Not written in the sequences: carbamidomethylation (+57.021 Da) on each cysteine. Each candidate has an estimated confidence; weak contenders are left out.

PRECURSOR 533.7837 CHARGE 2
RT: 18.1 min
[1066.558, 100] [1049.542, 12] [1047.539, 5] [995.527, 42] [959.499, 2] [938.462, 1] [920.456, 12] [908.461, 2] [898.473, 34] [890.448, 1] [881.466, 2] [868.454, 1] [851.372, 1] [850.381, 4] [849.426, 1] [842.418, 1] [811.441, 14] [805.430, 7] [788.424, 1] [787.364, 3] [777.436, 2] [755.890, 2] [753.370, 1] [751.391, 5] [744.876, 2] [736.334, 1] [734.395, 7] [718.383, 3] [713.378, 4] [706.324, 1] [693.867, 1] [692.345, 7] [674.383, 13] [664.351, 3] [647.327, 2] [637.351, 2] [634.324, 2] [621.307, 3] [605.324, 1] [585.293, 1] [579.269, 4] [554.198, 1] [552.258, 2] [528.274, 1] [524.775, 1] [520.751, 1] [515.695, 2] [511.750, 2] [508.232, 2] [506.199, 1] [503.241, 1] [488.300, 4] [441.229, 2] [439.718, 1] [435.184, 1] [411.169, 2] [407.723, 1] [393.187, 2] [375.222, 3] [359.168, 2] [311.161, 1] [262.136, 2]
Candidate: APSHWLLDK (99%)
Monoisotopic mass: 1065.5607 Da
Precursor error: -7.4 ppm
Bonds covered: 8 of 8
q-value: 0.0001
Protein: 40S ribosomal protein S4 (PDIGIT_LOCUS10847, A0A9W4XXG3)
Species: Periconia digitata
Observed mass: 1065.553 Da
Cleavage: one end was not made by the enzyme
Fragment assignments: 262.136 = y2+, 375.222 = y3+, 393.187 = b4+, 441.229 = y7-NH3++, 488.300 = y4+, 524.775 = prec-H2O++, 579.269 = b5+, 621.307 = PSHWL internal, 664.351 = a6+, 674.383 = y5+, 692.345 = b6+, 734.395 = PSHWLL internal, 777.436 = a7+, 805.430 = b7+, 811.441 = y6+, 898.473 = y7+, 920.456 = b8+, 995.527 = y8+, 1066.558 = prec+

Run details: Sample: Periconia digitata. Experimental condition: strain: Y3 (CNCM I-4278); material: mycelium. The digest was prepared with trypsin. Instrument | timsTOF Pro.